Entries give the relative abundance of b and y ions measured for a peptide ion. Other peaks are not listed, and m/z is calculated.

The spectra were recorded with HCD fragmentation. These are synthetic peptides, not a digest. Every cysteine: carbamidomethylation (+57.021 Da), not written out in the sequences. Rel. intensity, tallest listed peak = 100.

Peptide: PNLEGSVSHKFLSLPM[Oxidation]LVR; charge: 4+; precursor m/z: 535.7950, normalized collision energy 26
> 175.119 2 <y(1)>
> 212.103 11 <b(2)>
> 274.187 4 <y(2)>
> 316.183 100 <y(5)++>
> 325.187 5 <b(3)>
> 372.725 4 <y(6)++>
> 387.271 10 <y(3)>
> 454.230 4 <b(4)>
> 466.245 2 <b(13)+++>
> 503.940 12 <b(14)+++>
> 534.307 11 <y(4)>
> 562.984 2 <y(15)+++>
> 585.303 4 <b(16)+++>
> 598.283 1 <b(6)>
> 598.807 3 <b(11)++>
> 631.360 61 <y(5)>
> 643.692 28 <y(17)+++>
> 655.349 8 <b(12)++>
> 681.707 2 <y(18)+++>
> 698.865 16 <b(13)++>
> 722.411 3 <y(12)++>
> 755.407 27 <b(14)++>
> 843.972 3 <y(15)++>
> 908.493 2 <y(16)++>

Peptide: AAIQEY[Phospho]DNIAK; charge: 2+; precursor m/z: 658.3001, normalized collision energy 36
> 143.081 43 <b(2)>
> 147.113 54 <y(1)>
> 218.150 100 <y(2)>
> 256.166 28 <b(3)>
> 331.234 29 <y(3)>
> 384.224 6 <b(4)>
> 445.277 53 <y(4)>
> 530.721 10 <y(8)++>
> 560.304 31 <y(5)>
> 803.333 64 <y(6)>
> 932.376 92 <y(7)>
> 1060.435 4 <y(8)>
> 1173.519 9 <y(9)>

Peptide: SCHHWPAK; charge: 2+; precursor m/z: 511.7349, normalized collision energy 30
> 147.113 76 <y(1)>
> 218.150 22 <y(2)>
> 248.070 21 <b(2)>
> 315.203 100 <y(3)>
> 354.637 22 <b(5)++>
> 385.129 33 <b(3)>
> 388.204 55 <y(6)++>
> 403.164 31 <b(6)++>
> 438.682 18 <b(7)++>
> 468.219 17 <y(7)++>
> 501.282 58 <y(4)>
> 522.188 67 <b(4)>
> 638.341 40 <y(5)>
> 708.267 77 <b(5)>
> 775.400 43 <y(6)>
> 876.357 8 <b(7)>

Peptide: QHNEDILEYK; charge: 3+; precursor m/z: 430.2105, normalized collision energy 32
> 147.113 38 <y(1)>
> 255.109 4 <b(4)++>
> 266.125 18 <b(2)>
> 276.655 6 <y(4)++>
> 310.176 100 <y(2)>
> 312.622 10 <b(5)++>
> 380.168 8 <b(3)>
> 439.219 29 <y(3)>
> 509.210 6 <b(4)>
> 552.303 74 <y(4)>
> 624.237 28 <b(5)>
> 665.387 10 <y(5)>
> 737.321 13 <b(6)>
> 780.414 3 <y(6)>

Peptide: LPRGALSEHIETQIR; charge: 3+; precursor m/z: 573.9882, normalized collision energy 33
> 175.119 24 <y(1)>
> 211.144 18 <b(2)>
> 288.203 4 <y(2)>
> 416.262 1 <y(3)>
> 448.751 28 <y(7)++>
> 481.264 74 <b(9)++>
> 495.304 3 <b(5)>
> 517.309 28 <y(4)>
> 537.806 8 <b(10)++>
> 556.788 3 <y(9)++>
> 602.328 11 <b(11)++>
> 608.388 7 <b(6)>
> 646.352 100 <y(5)>
> 652.852 1 <b(12)++>
> 695.420 12 <b(7)>
> 716.881 3 <b(13)++>
> 759.436 77 <y(6)>
> 803.937 3 <y(14)++>
> 824.462 96 <b(8)>
> 896.495 8 <y(7)>
> 961.521 14 <b(9)>

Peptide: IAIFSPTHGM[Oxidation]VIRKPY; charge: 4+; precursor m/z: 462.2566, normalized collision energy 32
> 182.081 35 <y(1)>
> 185.128 66 <b(2)>
> 279.134 29 <y(2)>
> 298.213 3 <b(3)>
> 308.177 3 <y(7)+++>
> 372.871 3 <y(9)+++>
> 406.553 2 <y(10)+++>
> 407.229 7 <y(3)>
> 438.904 36 <y(11)+++>
> 467.915 19 <y(12)+++>
> 480.599 3 <b(13)+++>
> 490.273 11 <y(8)++>
> 516.938 8 <y(13)+++>
> 554.633 12 <y(14)+++>
> 558.803 44 <y(9)++>
> 563.330 9 <y(4)>
> 609.327 18 <y(10)++>
> 642.344 9 <b(12)++>
> 657.853 98 <y(11)++>
> 676.414 6 <y(5)>
> 701.369 100 <y(12)++>
> 774.903 92 <y(13)++>
> 831.445 2 <y(14)++>
> 922.518 3 <y(7)>
> 979.539 13 <y(8)>
> 1116.598 2 <y(9)>
> 1217.646 2 <y(10)>

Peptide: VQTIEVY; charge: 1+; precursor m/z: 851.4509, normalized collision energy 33
> 182.081 17 <y(1)>
> 228.134 100 <b(2)>
> 281.150 15 <y(2)>
> 329.182 100 <b(3)>
> 442.266 9 <b(4)>
> 571.309 26 <b(5)>

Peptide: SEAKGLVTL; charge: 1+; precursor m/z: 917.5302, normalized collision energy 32
> 217.082 32 <b(2)>
> 233.150 6 <y(2)>
> 288.119 27 <b(3)>
> 416.214 18 <b(4)>
> 473.235 55 <b(5)>
> 586.320 100 <b(6)>
> 630.419 30 <y(6)>
> 685.388 80 <b(7)>
> 701.456 18 <y(7)>
> 786.436 19 <b(8)>

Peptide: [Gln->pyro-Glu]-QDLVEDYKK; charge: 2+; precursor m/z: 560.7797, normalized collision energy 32
> 147.113 21 <y(1)>
> 227.066 6 <b(2)>
> 275.208 20 <y(2)>
> 340.150 32 <b(3)>
> 341.674 1 <y(5)++>
> 391.208 14 <y(6)++>
> 438.271 32 <y(3)>
> 439.219 22 <b(4)>
> 447.750 10 <y(7)++>
> 505.264 2 <y(8)++>
> 553.298 37 <y(4)>
> 568.261 3 <b(5)>
> 682.341 100 <y(5)>
> 781.409 40 <y(6)>
> 894.493 3 <y(7)>

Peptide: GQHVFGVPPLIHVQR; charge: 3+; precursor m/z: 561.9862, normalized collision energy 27
> 175.119 3 <y(1)>
> 186.087 2 <b(2)>
> 270.156 9 <y(4)++>
> 303.178 3 <y(2)>
> 323.146 15 <b(3)>
> 326.698 4 <y(5)++>
> 402.246 5 <y(3)>
> 411.716 10 <b(8)++>
> 422.215 14 <b(4)>
> 431.767 7 <y(7)++>
> 460.243 4 <b(9)++>
> 480.293 100 <y(8)++>
> 516.785 2 <b(10)++>
> 529.827 1 <y(9)++>
> 539.305 16 <y(4)>
> 558.338 4 <y(10)++>
> 569.283 3 <b(5)>
> 626.305 5 <b(6)>
> 631.872 14 <y(11)++>
> 641.856 1 <b(12)++>
> 652.389 11 <y(5)>
> 681.406 2 <y(12)++>
> 725.373 26 <b(7)>
> 749.936 4 <y(13)++>
> 765.473 4 <y(6)>
> 862.526 18 <y(7)>
> 959.578 14 <y(8)>
> 1032.562 3 <b(10)>
> 1145.647 1 <b(11)>

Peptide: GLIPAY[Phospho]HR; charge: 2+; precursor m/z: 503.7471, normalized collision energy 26
> 171.113 8 <b(2)>
> 175.119 2 <y(1)>
> 284.197 6 <b(3)>
> 362.152 100 <y(5)++>
> 418.694 11 <y(6)++>
> 555.208 3 <y(3)>
> 626.245 4 <y(4)>
> 723.297 90 <y(5)>
> 836.381 2 <y(6)>

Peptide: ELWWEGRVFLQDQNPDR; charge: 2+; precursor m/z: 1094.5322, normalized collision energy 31
> 175.119 68 <y(1)>
> 387.199 19 <y(3)>
> 429.213 13 <b(3)>
> 501.242 7 <y(4)>
> 629.300 100 <y(5)>
> 694.357 3 <y(11)++>
> 722.872 44 <b(11)++>
> 744.335 11 <b(5)>
> 787.390 4 <y(13)++>
> 872.386 7 <y(7)>
> 880.429 8 <y(14)++>
> 957.458 10 <b(7)>
> 973.469 4 <y(15)++>
> 985.470 9 <y(8)>
> 1030.011 22 <y(16)++>
> 1056.526 8 <b(8)>
> 1132.538 16 <y(9)>
> 1203.595 4 <b(9)>
> 1231.607 13 <y(10)>
> 1316.679 4 <b(10)>
> 1444.737 7 <b(11)>
> 1559.764 62 <b(12)>
> 1687.823 4 <b(13)>
> 1801.866 8 <b(14)>

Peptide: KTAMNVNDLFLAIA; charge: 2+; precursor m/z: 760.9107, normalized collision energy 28
> 203.139 62 <y(2)>
> 274.176 12 <y(3)>
> 301.187 3 <b(3)>
> 387.260 6 <y(4)>
> 432.228 8 <b(4)>
> 437.708 8 <b(8)++>
> 494.250 26 <b(9)++>
> 534.329 2 <y(5)>
> 546.270 6 <b(5)>
> 567.784 100 <b(10)++>
> 624.326 97 <b(11)++>
> 645.339 11 <b(6)>
> 659.845 72 <b(12)++>
> 716.387 7 <b(13)++>
> 759.382 3 <b(7)>
> 874.409 14 <b(8)>
> 987.493 50 <b(9)>
> 1134.561 95 <b(10)>
> 1220.634 2 <y(11)>
> 1247.645 29 <b(11)>
> 1318.682 76 <b(12)>

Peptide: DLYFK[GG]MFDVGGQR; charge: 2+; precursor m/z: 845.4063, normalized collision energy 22
> 175.119 9 <y(1)>
> 229.118 8 <b(2)>
> 360.199 8 <y(3)>
> 392.182 38 <b(3)>
> 417.220 47 <y(4)>
> 516.289 30 <y(5)>
> 539.250 10 <b(4)>
> 576.285 15 <y(9)++>
> 631.316 34 <y(6)>
> 649.819 82 <y(10)++>
> 731.351 100 <y(11)++>
> 778.384 43 <y(7)>
> 781.388 31 <b(5)>
> 787.893 13 <y(12)++>
> 909.425 83 <y(8)>
> 912.428 25 <b(6)>
> 1059.497 16 <b(7)>
> 1151.563 45 <y(9)>
> 1174.524 21 <b(8)>
> 1273.592 24 <b(9)>
> 1298.631 29 <y(10)>
> 1330.614 7 <b(10)>
> 1461.694 5 <y(11)>